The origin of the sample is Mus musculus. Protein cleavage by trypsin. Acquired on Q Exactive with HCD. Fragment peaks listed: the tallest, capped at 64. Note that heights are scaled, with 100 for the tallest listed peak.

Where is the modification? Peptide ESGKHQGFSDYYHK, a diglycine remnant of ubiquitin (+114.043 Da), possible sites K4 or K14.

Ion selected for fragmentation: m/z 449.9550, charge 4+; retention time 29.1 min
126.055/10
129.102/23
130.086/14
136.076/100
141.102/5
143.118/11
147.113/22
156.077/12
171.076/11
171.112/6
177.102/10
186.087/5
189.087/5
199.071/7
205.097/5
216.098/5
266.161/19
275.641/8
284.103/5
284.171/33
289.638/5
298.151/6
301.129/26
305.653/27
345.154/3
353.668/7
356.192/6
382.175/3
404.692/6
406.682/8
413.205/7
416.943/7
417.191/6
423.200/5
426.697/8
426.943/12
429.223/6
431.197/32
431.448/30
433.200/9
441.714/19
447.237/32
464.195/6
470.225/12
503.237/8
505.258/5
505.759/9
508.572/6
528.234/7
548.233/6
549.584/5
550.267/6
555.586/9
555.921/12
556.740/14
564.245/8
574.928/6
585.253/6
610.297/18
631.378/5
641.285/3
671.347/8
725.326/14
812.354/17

K4 is the modified position, so the peptide reads ESGK(gg)HQGFSDYYHK. The ions y(2) at 284.171, y(4)^2 at 305.653 and y(3) at 447.237 fit K4 and not K14.

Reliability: firm
Matched peaks: 129.102 [y(1)-18], 130.086 [y(1)-17], 136.076 [imm. Y], 147.113 [y(1)], 177.102 [GF-28 internal], 186.087 [QG internal], 189.087 [a(2)], 199.071 [b(2)-18], 205.097 [GF internal], 266.161 [y(2)-18], 284.171 [y(2)], 301.129 [YH internal], 305.653 [y(4)^2], 382.175 [y(9)^3], 406.682 [y(6)^2], 429.223 [y(3)-18], 447.237 [y(3)], 464.195 [YYH internal], 508.572 [y(11)^3], 528.234 [b(9)-17^2], 564.245 [y(9)-17^2], 585.253 [b(10)-18^2], 610.297 [y(4)], 641.285 [y(10)^2], 725.326 [y(5)], 812.354 [y(6)]